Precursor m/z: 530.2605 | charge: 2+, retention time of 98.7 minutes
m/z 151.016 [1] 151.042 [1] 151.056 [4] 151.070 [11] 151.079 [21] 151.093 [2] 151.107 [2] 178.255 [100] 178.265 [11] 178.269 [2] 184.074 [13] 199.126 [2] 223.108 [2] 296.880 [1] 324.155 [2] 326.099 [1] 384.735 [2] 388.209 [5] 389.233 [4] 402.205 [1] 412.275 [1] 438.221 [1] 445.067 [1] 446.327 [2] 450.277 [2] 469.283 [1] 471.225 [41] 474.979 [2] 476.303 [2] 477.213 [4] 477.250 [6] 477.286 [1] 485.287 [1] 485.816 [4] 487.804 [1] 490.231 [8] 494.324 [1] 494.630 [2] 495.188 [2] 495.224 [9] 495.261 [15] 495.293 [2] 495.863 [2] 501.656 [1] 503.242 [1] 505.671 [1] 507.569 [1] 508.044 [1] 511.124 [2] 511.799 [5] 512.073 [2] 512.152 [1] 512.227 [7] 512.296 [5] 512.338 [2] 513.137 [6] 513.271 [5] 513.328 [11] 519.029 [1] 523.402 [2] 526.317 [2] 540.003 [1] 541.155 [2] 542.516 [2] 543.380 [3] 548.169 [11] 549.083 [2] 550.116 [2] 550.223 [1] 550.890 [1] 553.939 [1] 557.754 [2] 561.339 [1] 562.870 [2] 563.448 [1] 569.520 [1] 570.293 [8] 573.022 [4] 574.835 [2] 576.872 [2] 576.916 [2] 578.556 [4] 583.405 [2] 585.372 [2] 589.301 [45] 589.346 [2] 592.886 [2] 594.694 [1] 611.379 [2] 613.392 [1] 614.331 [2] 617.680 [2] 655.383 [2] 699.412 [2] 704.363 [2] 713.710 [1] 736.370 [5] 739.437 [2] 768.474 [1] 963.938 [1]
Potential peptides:
#1 DINFVFTGF (prob. 0.95)
Mods: none
Formula: C52H70N10O14
Calculated mass: 1058.5073 Da
Explained intensity: 25%
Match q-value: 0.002
Order not fixed by the main ion series: D1-F4, G8-F9
Peaks accounted for: y2 = 223.108; y3 = 324.155; y4 = 471.225; y5 = 570.293; b4 = 490.231; b5 = 589.301; b6 = 736.370; internal FVFT = 495.261

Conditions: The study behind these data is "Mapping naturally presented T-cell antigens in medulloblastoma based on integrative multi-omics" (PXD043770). The analysed material came from Homo sapiens. Experimental condition: material: brain tumor tissue; clinical group: medulloblastoma; extract: HLA class I immunoprecipitation (W6/32). Proteolytic digestion was not part of the sample preparation. Acquisition: CID on Orbitrap Fusion Lumos.